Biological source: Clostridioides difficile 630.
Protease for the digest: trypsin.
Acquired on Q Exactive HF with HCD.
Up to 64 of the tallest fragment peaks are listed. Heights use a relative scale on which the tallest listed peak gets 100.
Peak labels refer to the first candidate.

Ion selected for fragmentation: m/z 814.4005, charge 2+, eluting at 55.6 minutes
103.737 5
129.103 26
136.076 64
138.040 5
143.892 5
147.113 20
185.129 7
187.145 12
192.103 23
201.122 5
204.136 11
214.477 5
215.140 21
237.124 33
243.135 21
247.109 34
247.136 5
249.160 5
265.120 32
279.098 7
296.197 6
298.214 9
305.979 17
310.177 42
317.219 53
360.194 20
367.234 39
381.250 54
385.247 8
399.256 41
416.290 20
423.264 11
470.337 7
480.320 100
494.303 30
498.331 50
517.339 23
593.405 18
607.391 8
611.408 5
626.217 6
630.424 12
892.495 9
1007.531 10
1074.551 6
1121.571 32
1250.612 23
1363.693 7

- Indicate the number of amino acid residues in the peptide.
  A total of 14 residues.

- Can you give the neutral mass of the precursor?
  Subtract 1.00728 from the m/z and multiply the result by 2: 1626.786 Da.

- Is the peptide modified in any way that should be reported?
  None to report.

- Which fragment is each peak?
  147.11,y1
310.18,y2
423.26,y3
494.30,y4
607.39,y5
892.50,y8
1007.53,y9
1121.57,y10
1250.61,y11
1363.69,y12
265.12,b2
129.10,y1-H2O
247.11,b2-H2O
360.19,b3-H2O
237.12,a2
298.21,int. IAL
136.08,Y immonium

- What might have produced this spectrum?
  YTIENDNGNIALYK
P(correct): 0.99

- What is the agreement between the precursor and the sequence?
  Error -1.5 ppm vs. calculated m/z 814.4018.

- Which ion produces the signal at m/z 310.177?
  The peak at m/z 310.177 is y2: the last 2 residues (YK), charge 1+.

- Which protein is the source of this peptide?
  Bypass of forespore C C-terminal domain-containing protein (CD630_28080, Q183P2), residues 147 to 160.

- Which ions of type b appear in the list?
  b2.